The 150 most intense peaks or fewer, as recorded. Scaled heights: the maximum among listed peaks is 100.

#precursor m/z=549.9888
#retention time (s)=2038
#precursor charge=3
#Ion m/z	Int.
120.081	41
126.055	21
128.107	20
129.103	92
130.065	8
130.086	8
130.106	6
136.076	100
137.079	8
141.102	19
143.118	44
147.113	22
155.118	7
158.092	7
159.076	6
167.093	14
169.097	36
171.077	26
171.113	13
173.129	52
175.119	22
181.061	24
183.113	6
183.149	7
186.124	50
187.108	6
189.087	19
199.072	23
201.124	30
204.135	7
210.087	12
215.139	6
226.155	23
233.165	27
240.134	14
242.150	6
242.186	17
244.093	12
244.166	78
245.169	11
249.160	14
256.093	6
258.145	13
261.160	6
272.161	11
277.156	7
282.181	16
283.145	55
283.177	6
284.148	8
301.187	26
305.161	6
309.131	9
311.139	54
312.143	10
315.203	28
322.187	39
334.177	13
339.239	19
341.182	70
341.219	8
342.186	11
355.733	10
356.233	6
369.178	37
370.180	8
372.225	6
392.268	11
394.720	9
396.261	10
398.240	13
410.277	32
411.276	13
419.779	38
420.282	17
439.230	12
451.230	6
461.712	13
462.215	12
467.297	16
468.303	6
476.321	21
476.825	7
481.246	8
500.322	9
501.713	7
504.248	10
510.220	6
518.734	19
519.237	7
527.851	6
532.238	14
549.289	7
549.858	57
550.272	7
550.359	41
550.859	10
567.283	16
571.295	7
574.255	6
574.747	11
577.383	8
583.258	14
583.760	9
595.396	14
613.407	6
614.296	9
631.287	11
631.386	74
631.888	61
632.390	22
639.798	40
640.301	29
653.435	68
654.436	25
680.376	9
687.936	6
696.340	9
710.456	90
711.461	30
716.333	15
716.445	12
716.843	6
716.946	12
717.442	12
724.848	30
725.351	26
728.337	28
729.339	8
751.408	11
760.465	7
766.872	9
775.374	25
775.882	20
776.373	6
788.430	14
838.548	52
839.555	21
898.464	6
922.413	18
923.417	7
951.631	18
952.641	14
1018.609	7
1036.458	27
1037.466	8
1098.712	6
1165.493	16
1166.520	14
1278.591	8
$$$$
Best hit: ESGLYFIKPLK(+57.02)APK
Reliability: very likely, 90%
Error: +3.0 ppm
Order taken from the database: E1-S2
Annotated peaks: 120.081: immonium F; 129.103: y1-H2O; 130.086: y1-NH3; 130.106: y1-H2O+i; 136.076: immonium Y; 137.079: immonium Y+i; 147.113: y1; 189.087: a2; 199.072: b2-H2O; 226.155: y2-H2O; 240.134: internal SGL-H2O; 242.150: y4-NH3^2; 244.166: y2; 245.169: y2+i; 256.093: b3-H2O; 258.145: internal SGL; 315.203: y3; 334.177: internal GLY; 339.239: internal IKP; 355.733: y6^2; 356.233: y6^2+i; 369.178: b4-H2O; 370.180: b4-H2O+i; 396.261: internal PLK(+57.02); 419.779: y7^2; 420.282: y7^2+i; 467.297: internal PLK(+57.02)A; 468.303: internal PLK(+57.02)A+i; 476.321: y8^2; 476.825: y8^2+i; 481.246: internal GLYF; 500.322: y4; 532.238: b5-H2O; 613.407: y5; 631.386: y10^2; 631.888: y10^2+i; 632.390: y10^2+2i; 687.936: y11^2; 710.456: y6; 711.461: y6+i; 716.445: y12^2; 716.946: y12^2+i; 717.442: y12^2+2i; 838.548: y7; 839.555: y7+i; 951.631: y8; 952.641: y8+i; 1098.712: y9

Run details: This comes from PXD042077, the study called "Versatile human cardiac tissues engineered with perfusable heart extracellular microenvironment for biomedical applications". organism=Sus scrofa domesticus. Sample details: material: decellularized heart extracellular matrix hydrogel. The peptides result from digestion with trypsin. Spectra were recorded on Q Exactive HF using HCD fragmentation.